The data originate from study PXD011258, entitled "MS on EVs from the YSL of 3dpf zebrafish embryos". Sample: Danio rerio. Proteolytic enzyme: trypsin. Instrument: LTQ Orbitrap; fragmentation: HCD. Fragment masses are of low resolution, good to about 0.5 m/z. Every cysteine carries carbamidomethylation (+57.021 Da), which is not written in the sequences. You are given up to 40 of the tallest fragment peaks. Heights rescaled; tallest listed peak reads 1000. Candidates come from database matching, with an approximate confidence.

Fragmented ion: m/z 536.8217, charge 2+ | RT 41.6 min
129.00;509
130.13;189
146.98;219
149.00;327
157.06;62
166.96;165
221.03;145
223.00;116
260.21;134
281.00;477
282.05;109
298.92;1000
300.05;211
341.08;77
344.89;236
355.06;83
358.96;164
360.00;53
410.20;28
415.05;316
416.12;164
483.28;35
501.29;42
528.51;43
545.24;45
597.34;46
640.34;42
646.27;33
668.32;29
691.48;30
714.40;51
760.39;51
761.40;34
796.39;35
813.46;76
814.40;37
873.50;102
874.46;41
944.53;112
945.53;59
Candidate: no confident match